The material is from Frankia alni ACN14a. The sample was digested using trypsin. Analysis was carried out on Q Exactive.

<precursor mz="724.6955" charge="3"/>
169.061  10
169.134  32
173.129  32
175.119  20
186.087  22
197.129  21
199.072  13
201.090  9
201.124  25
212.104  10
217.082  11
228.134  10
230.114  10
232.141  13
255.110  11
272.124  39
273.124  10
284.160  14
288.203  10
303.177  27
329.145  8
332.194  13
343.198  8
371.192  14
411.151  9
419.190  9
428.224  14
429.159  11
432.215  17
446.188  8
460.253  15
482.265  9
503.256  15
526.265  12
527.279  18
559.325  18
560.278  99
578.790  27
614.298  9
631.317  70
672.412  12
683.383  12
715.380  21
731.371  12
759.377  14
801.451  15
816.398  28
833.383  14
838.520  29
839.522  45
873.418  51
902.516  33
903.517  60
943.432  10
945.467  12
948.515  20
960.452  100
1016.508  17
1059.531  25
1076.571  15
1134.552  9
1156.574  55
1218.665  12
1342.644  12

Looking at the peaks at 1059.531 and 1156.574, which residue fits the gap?
Measured gap 97.043 versus residue mass 97.053: a match to proline (P).

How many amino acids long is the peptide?
Residue count: 24.

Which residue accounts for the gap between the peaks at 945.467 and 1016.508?
Delta = 71.041; match: alanine (A) (residue mass 71.037).

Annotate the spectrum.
{"169.134": "internal PV-CO", "175.119": "y1", "186.087": "internal GQ", "197.129": "internal PV", "232.141": "y2", "272.124": "b3", "284.160": "internal PVS", "303.177": "y3", "329.145": "internal AGAE", "343.198": "a4", "371.192": "b4", "419.190": "internal GFVD", "432.215": "y4", "503.256": "y5", "526.265": "internal PVSGGQ", "527.279": "b6", "560.278": "y6", "578.790": "y13²⁺", "631.317": "y7", "731.371": "b8", "759.377": "y8", "816.398": "y9", "873.418": "y10", "943.432": "y11-NH3", "945.467": "b10", "960.452": "y11", "1016.508": "b11", "1059.531": "y12", "1156.574": "y13", "1342.644": "y15"}

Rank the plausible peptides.
AAEVGVGFVDAPVSGGQAGAEAGR
Estimated probability: 99%

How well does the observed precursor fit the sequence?
The calculated value is m/z 724.6942, and the resulting error is +1.8 ppm.